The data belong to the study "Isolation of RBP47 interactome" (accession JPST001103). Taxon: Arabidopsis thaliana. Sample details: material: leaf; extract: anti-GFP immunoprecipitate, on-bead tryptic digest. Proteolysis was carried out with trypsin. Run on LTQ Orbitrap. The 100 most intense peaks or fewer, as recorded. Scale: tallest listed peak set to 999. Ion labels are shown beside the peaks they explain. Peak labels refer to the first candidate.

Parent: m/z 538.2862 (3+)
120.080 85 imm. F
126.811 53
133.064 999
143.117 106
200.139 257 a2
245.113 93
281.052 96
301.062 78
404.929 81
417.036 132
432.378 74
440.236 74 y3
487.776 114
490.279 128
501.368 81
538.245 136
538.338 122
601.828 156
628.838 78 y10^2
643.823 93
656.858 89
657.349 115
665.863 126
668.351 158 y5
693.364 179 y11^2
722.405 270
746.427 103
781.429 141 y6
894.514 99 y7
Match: NIEFSQLIIDHQR - near certain
PTMs: none; Elemental formula: C71H113N21O22; Monoisotopic mass: 1611.8369 Da; Share of listed intensity explained: 25%; Bonds covered: 6 of 12; Observed mass: 1611.837 Da; Residues the ladder does not order: N1-I2, F4-Q6, I9-D10, H11-R13